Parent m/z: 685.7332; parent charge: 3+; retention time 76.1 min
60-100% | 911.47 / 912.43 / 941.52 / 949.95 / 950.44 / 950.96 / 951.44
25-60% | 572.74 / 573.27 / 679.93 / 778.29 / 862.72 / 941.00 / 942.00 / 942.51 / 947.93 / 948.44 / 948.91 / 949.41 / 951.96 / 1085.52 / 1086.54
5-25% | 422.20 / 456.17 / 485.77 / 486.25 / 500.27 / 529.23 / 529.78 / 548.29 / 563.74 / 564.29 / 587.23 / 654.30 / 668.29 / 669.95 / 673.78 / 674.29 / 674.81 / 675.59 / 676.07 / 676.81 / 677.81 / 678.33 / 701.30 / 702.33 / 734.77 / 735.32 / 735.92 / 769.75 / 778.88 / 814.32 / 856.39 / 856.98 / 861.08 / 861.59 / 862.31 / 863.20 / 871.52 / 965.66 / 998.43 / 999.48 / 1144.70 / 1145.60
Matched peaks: y8^2+ = 456.17, b6^2+ = 485.77, y4 = 500.27, b8^2+ = 572.74, y5 = 587.23, precursor-H2O^3+ = 679.93, y6 = 701.30, b11^2+ = 735.32, b12^2+ = 778.29, y7 = 814.32, b5 = 871.52, y8 = 911.47, b15^2+ = 941.52, y9 = 998.43, y9 13C = 999.48, y10 = 1085.52, b8 = 1144.70
Candidates:
1. [TMTpro]-RIPSIVSSPLNSPLDR | 0.99
Chemical formula: C84[13C]7H156N24[15N]2O27 | Share of listed intensity explained: 28% | Protein: Nuclear pore complex protein Nup153 (NUP153, P49790) | Protein's organism: Homo sapiens | Precursor neutral mass: 2054.178 Da | Residues the ladder does not order: R1-I5, P13-D15

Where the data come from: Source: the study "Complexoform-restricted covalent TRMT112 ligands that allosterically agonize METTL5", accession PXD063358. Sample: Homo sapiens. Protease for the digest: trypsin. Fragmented using CID. Low-resolution MS/MS; allow 0.5 m/z on fragment masses.